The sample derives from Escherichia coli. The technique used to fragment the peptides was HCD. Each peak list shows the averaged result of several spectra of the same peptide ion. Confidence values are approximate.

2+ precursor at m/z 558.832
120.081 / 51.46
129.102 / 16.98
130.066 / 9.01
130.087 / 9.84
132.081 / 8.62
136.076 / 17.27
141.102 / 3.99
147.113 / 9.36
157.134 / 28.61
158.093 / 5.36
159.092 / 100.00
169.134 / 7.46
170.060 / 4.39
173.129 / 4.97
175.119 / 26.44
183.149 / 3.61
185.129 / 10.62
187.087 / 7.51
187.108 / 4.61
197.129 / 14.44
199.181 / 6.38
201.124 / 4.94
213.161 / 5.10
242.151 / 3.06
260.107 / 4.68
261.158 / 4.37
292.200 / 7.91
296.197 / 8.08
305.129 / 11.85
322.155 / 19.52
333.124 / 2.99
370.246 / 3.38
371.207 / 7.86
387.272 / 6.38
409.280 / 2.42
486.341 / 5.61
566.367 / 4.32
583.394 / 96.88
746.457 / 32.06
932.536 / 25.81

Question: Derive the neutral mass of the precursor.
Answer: The calculation (m/z − 1.00728) × 2 returns 1115.649 Da.

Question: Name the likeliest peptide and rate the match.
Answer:
- ALWYPVVLR - high

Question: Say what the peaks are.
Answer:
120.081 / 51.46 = n/a
129.102 / 16.98 = n/a
130.066 / 9.01 = n/a
130.087 / 9.84 = n/a
132.081 / 8.62 = n/a
136.076 / 17.27 = immonium Y
141.102 / 3.99 = n/a
147.113 / 9.36 = n/a
157.134 / 28.61 = a2
158.093 / 5.36 = y1-NH3
159.092 / 100.00 = immonium W
169.134 / 7.46 = PV-CO internal
170.060 / 4.39 = n/a
173.129 / 4.97 = n/a
175.119 / 26.44 = y1
183.149 / 3.61 = n/a
185.129 / 10.62 = b2
187.087 / 7.51 = n/a
187.108 / 4.61 = n/a
197.129 / 14.44 = PV internal
199.181 / 6.38 = n/a
201.124 / 4.94 = n/a
213.161 / 5.10 = VL internal
242.151 / 3.06 = n/a
260.107 / 4.68 = n/a
261.158 / 4.37 = n/a
292.200 / 7.91 = y5²⁺
296.197 / 8.08 = PVV internal
305.129 / 11.85 = n/a
322.155 / 19.52 = n/a
333.124 / 2.99 = n/a
370.246 / 3.38 = y3-NH3
371.207 / 7.86 = b3
387.272 / 6.38 = y3
409.280 / 2.42 = PVVL internal
486.341 / 5.61 = y4
566.367 / 4.32 = y5-NH3
583.394 / 96.88 = y5
746.457 / 32.06 = y6
932.536 / 25.81 = y7

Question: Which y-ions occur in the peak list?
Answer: y1, y3, y4, y5, y6 and y7.

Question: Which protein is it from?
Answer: Ribosomal RNA large subunit methyltransferase J (rlmJ, P37634), residues 193 to 201.

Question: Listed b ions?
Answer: b2 and b3.

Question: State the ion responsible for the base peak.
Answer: The signal at m/z 159.092 corresponds to immonium W, namely the immonium ion of tryptophan.